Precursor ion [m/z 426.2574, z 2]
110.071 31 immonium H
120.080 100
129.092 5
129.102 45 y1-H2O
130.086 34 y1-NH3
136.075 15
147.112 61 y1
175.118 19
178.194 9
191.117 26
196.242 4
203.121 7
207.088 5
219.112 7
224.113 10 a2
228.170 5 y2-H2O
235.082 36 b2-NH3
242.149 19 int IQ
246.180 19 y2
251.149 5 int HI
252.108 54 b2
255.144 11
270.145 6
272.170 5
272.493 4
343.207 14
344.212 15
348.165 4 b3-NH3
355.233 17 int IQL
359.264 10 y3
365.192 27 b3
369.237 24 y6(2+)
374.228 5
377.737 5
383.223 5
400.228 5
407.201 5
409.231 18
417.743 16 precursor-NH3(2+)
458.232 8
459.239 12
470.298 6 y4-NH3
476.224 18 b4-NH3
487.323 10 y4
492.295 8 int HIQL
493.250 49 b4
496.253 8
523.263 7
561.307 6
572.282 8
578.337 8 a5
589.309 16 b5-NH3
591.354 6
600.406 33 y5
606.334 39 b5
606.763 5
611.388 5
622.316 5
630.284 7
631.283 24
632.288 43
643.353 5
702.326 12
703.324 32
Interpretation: NHIQLVK - high, 99%
Precursor mass error: -2.6 ppm | Matched intensity: 55% | Backbone bonds with an ion: 6 of 6 | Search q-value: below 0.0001 | Protein: Diablo IAP-binding mitochondrial protein (DIABLO, Q9NR28) | Location: 185-191 | Protein's organism: Homo sapiens | Order taken from the database: none

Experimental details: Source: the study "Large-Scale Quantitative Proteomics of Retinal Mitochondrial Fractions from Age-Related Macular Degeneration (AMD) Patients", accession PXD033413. The sample analysed here came from Homo sapiens. Sample conditions: material: retinal pigment epithelium, organelle-enriched fraction; clinical group: early AMD (Minnesota Grading System stage 2). Protein digestion was performed with trypsin. Acquisition was done on Orbitrap Fusion Lumos.